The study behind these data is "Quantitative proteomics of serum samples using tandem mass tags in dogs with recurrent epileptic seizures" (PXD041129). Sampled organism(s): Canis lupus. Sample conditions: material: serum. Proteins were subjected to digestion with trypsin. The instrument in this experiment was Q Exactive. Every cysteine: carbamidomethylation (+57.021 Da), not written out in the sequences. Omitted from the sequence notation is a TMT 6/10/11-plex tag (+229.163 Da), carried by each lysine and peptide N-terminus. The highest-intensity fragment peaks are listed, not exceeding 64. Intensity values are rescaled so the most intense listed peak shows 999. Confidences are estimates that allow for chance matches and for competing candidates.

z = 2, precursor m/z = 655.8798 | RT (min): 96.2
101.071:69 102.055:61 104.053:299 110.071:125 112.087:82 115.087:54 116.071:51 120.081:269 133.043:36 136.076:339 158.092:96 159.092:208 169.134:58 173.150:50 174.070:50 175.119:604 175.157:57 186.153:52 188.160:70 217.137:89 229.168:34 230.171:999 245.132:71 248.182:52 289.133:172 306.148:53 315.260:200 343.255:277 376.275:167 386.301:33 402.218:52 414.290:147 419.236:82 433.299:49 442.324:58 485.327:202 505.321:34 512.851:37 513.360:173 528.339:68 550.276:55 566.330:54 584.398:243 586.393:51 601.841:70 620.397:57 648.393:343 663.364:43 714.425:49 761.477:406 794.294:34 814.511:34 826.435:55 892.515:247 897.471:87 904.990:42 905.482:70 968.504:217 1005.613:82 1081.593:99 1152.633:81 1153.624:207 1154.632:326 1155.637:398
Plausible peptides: {"LAAYLMLMR": "confident, 99%"}
Chemical formula: C57[13C]4H104N13[15N]O13S2
Calculated monoisotopic mass: 1309.7453 Da
Error: -0.2 ppm
Share of listed intensity explained: 59%
What each peak is:
ion	m/z
M immonium	104.053
R-NH3 immonium	112.087
Y immonium	136.076
y1-NH3+	158.092
y1+	175.119
int. LM-CO	217.137
whole tag	230.171
int. LM	245.132
y2-NH3+	289.133
a1+	315.260
b1+	343.255
a2+	386.301
y3-NH3+	402.218
b2+	414.290
y3+	419.236
b3+	485.327
y4+	550.276
a4+	620.397
b4+	648.393
y5+	663.364
b5+	761.477
y6+	826.435
b6+	892.515
y7+	897.471
y8+	968.504
b7+	1005.613